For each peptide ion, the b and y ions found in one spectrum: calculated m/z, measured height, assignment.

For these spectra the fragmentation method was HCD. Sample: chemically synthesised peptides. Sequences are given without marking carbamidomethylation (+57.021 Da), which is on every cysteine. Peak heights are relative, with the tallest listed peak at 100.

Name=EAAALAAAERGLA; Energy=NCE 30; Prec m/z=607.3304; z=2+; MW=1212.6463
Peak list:
201.087: 15 = b2,
272.124: 27 = b3,
343.161: 25 = b4,
416.262: 6 = y4,
436.253: 2 = y9++,
456.245: 12 = b5,
506.265: 2 = b11++,
527.282: 9 = b6,
545.304: 12 = y5,
598.320: 7 = b7,
616.341: 31 = y6,
669.357: 6 = b8,
687.378: 65 = y7,
758.416: 100 = y8,
871.500: 42 = y9,
942.537: 17 = y10,
1011.522: 4 = b11,
1013.574: 9 = y11

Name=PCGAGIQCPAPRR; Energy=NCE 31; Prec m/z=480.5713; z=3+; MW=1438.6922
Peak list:
175.119: 14 = y1,
258.091: 10 = b2,
298.685: 3 = y5++,
315.112: 3 = b3,
442.730: 6 = y7++,
443.171: 3 = b5,
499.272: 3 = y8++,
527.782: 12 = y9++,
563.301: 14 = y10++,
591.812: 73 = y11++,
596.363: 4 = y5,
671.827: 100 = y12++,
756.393: 2 = y6

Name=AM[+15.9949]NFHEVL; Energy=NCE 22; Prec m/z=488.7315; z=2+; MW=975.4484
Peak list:
132.102: 47 = y1,
219.080: 21 = b2,
231.170: 11 = y2,
333.123: 7 = b3,
360.213: 2 = y3,
373.650: 49 = b6++,
423.184: 100 = b7++,
453.213: 19 = y7++,
497.272: 13 = y4,
617.250: 7 = b5,
644.340: 9 = y5,
746.293: 42 = b6,
758.383: 70 = y6,
845.361: 84 = b7,
905.419: 6 = y7

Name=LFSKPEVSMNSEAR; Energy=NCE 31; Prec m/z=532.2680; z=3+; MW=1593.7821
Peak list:
175.119: 11 = y1,
231.619: 2 = y4++,
246.156: 29 = y2,
261.160: 25 = b2,
288.640: 2 = y5++,
348.192: 3 = b3,
351.695: 1 = b6++,
354.161: 3 = y6++,
375.199: 11 = y3,
397.677: 2 = y7++,
401.229: 3 = b7++,
444.745: 3 = b8++,
462.231: 42 = y4,
476.287: 2 = b4,
510.265: 2 = b9++,
560.259: 66 = y10++,
576.274: 100 = y5,
624.306: 16 = y11++,
667.822: 36 = y12++,
702.382: 13 = b6,
707.314: 34 = y6,
741.356: 37 = y13++,
794.346: 48 = y7,
801.451: 11 = b7,
888.483: 17 = b8,
893.415: 13 = y8,
1019.523: 3 = b9,
1022.457: 5 = y9,
1119.510: 57 = y10

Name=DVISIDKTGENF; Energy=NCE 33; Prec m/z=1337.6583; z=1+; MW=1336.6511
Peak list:
166.086: 1 = y1,
215.103: 100 = b2,
280.129: 9 = y2,
328.187: 68 = b3,
415.219: 65 = b4,
528.303: 6 = b5,
567.241: 6 = y5,
643.330: 9 = b6,
695.336: 51 = y6,
771.425: 4 = b7,
810.363: 35 = y7,
872.472: 46 = b8,
923.447: 9 = y8,
929.494: 10 = b9,
1010.479: 16 = y9,
1058.536: 13 = b10,
1123.563: 6 = y10,
1172.579: 7 = b11,
1222.631: 3 = y11